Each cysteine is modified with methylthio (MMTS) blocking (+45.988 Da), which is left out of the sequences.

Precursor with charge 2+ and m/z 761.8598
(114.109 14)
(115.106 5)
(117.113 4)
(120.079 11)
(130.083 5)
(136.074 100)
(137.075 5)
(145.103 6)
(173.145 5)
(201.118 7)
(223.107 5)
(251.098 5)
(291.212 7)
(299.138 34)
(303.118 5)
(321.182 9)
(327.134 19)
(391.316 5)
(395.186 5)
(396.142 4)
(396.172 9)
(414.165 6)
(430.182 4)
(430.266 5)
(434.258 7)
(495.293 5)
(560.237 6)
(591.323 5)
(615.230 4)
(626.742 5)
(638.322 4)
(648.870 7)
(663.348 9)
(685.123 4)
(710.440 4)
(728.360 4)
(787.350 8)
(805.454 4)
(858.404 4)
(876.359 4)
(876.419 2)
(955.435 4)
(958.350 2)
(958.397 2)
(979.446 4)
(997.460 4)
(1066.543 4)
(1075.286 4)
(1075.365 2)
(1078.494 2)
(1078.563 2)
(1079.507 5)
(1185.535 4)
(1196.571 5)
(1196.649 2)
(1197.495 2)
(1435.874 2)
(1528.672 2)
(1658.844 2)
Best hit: YYSLADFNDLSSK
Estimated confidence: 90%
Intensity explained: 55%
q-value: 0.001
Protein match: FAS1 domain-containing protein (COLO4_35983, A0A1R3GBI6)
Observed mass: 1521.705 Da
Stretches of unproven order: L4-F7, N8-D9, S11-K13
Matched peaks: 321.182 y3, 434.258 y4, 663.348 y6, 1196.571 y11, 327.134 b2, 414.165 b3, 130.083 y1-NH3, 979.446 y9-NH3, 396.142 b3-H2O, 1185.535 b10-NH3, 299.138 a2, 223.107 int(YS-CO), 251.098 int(YS), 120.079 immonium F, 136.074 immonium Y, 137.075 immonium Y isotope

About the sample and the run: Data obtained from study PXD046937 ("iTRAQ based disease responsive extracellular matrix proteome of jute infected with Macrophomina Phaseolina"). Organism: Corchorus olitorius. The study asks how the extracellular matrix (cell wall) proteome of jute seedlings changes over time after infection with the stem rot fungus Macrophomina phaseolina. An uninfected control and samples taken at 24, 48 and 96 hours post infection were labelled with iTRAQ 4-plex, pooled, split by SCX into eight fractions and analysed by LC-MS/MS, with four biological replicates described. ECM proteins extracted with CaCl2 buffer from seedlings, acetone washed, trypsin digested, iTRAQ 4-plex labelled, pooled, SCX fractionated into 8 fractions, nanoLC-MS/MS on TripleTOF 6600 in IDA mode. Sample details: run type: fraction series; material: seedling extracellular matrix; extract: CaCl2-extracted cell wall proteins; itraq mix: uninfected control (114), Macrophomina phaseolina infected 24 h (115), 48 h (116), 96 h (117); fraction: SCX fraction 8. The digesting enzyme was trypsin. These spectra were measured on TripleTOF 6600.